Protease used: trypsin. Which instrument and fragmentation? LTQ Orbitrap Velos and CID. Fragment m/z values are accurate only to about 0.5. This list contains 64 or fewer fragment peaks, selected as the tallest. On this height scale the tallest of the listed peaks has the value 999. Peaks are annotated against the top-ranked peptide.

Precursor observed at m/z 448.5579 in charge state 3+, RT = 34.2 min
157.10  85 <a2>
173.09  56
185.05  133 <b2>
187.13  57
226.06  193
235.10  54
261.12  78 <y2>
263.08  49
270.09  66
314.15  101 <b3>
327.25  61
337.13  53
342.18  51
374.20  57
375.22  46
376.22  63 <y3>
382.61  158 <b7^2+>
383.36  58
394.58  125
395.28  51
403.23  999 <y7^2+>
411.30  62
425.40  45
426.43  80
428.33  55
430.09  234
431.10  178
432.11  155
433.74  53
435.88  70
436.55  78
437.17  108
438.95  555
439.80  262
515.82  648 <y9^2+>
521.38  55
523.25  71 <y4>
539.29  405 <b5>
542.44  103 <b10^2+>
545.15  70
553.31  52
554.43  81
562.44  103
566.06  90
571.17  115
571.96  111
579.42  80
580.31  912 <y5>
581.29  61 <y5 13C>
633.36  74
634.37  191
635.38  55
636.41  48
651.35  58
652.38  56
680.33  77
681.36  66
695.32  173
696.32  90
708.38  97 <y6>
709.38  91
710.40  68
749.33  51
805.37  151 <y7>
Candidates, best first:
  ALEPQPQGFDNK (99%)
Mods: none
Formula: C59H90N16O20
Bonds covered: 8 of 11
Residues the ladder does not order: A1-L2, P4-Q5, N11-K12